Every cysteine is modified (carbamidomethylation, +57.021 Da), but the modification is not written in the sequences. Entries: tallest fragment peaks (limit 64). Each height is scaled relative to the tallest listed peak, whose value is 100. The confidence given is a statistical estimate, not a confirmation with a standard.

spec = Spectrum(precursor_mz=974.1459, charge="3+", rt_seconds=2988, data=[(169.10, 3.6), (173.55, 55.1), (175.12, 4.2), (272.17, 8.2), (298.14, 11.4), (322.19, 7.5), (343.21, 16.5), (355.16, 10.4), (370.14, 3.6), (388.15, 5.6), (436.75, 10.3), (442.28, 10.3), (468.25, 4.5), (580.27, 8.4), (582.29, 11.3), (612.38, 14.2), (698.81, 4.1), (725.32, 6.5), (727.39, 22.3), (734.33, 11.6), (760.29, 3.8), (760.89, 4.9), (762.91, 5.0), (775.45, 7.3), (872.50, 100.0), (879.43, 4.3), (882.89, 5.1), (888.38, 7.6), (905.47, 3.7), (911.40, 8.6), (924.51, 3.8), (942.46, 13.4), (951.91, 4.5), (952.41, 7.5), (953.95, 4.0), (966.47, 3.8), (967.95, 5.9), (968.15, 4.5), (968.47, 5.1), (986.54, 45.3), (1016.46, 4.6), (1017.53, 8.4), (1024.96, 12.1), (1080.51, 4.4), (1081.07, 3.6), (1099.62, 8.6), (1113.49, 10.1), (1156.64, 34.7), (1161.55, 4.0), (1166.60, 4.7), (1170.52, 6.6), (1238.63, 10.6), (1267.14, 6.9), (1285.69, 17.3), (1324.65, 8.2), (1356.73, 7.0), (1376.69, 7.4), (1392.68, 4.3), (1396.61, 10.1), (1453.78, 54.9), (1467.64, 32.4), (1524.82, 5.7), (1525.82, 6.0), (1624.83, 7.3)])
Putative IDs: {"AGGSN(+0.98)GGSGNKPQGPEAPAEGLNPYGLVAPR": "98%"}
PTMs: deamidation on N5 | Elemental formula: C124H194N38O44 | Theoretical neutral mass: 2919.4111 Da | Mass error: +1.6 ppm | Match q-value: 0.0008 | Neutral mass: 2919.416 Da
Ions assigned:
- int(AP), 169.10
- y1, 175.12
- y2, 272.17
- int(PEA), 298.14
- y3, 343.21
- int(GPEA), 355.16
- b5-H2O, 370.14
- b5, 388.15
- y8 2+, 436.75
- y4, 442.28
- int(PAEGL), 468.25
- int(PQGPEA), 580.27
- int(PAEGLN), 582.29
- y6, 612.38
- b16 2+, 698.81
- b17-H2O 2+, 725.32
- y14 2+, 727.39
- b17 2+, 734.33
- b10, 760.29
- y15 2+, 762.91
- y7, 775.45
- y8, 872.50
- b20 2+, 882.89
- b11, 888.38
- b21 2+, 911.40
- b22 2+, 967.95
- precursor-H2O 3+, 968.15
- precursor-NH3 3+, 968.47
- y9, 986.54
- b23-NH3 2+, 1016.46
- b23 2+, 1024.96
- y21 2+, 1081.07
- y10, 1099.62
- b13, 1113.49
- y11, 1156.64
- y23 2+, 1166.60
- b14, 1170.52
- y25 2+, 1238.63
- y26 2+, 1267.14
- y12, 1285.69
- y27 2+, 1324.65
- y13, 1356.73
- b16, 1396.61
- y14, 1453.78
- b17, 1467.64
- y15, 1524.82
- y15 isotope, 1525.82

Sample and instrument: The biological material was derived from Mus musculus. Recorded for this sample: material: macrophage protein extract; treatment: LPS stimulation overnight; dose: 500 ng/ml LPS; extract: immunoprecipitation with biotinylated monoclonal antibody. The proteins underwent trypsin digestion. Mass spectrometer: Orbitrap Fusion Lumos. Fragmentation method: HCD.